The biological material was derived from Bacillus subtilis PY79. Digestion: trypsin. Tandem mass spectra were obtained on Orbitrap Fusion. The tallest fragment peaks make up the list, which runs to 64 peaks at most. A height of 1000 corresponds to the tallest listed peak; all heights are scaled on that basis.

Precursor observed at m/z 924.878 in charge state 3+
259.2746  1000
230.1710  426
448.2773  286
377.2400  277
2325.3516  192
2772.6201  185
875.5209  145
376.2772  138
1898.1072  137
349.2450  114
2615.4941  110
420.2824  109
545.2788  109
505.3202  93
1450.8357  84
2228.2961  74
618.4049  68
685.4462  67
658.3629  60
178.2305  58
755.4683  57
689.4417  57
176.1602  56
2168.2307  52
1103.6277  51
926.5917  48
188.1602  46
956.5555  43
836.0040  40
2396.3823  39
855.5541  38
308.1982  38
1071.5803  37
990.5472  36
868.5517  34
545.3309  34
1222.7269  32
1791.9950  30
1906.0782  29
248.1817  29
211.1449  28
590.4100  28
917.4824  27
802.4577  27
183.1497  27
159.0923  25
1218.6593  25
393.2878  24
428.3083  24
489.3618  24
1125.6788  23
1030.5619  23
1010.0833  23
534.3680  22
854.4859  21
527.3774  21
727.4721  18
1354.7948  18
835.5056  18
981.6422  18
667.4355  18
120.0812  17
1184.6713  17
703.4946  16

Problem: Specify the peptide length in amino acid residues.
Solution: 18 residues in total.

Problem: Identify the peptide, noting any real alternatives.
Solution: [TMT6plex]-FAPPLIISK[TMT6plex]EDLDWAIEK[TMT6plex]
Confidence in the match: 0.99

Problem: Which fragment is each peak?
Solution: 230.1710 [tag ion], 448.2773 [b_2], 377.2400 [b_1], 2325.3516 [y_16], 2772.6201 [p], 875.5209 [y_5], 376.2772 [y_1], 1898.1072 [b_13], 349.2450 [a_1], 420.2824 [a_2], 505.3202 [y_2], 2228.2961 [y_15], 618.4049 [y_3], 755.4683 [b_5], 689.4417 [y_4], 1103.6277 [y_7], 2396.3823 [y_17], 308.1982 [PPL internal], 990.5472 [y_6], 868.5517 [b_6], 545.3309 [b_3], 1791.9950 [y_11], 211.1449 [PL internal], 183.1497 [PL-CO internal], 159.0923 [imm W], 1218.6593 [y_8], 534.3680 [PPLII internal], 727.4721 [a_5], 835.5056 [b_11^2], 981.6422 [b_7], 120.0812 [imm F]

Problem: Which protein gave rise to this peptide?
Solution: Ornithine aminotransferase (rocD, P38021), residues 376 to 393.

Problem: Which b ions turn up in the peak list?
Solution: b1, b2, b3, b5, b6, b7, b11 and b13.

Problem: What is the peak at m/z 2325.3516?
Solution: It is y_16 at m/z 2325.3516: the last 16 residues (PPLIISKEDLDWAIEK), charge 1+.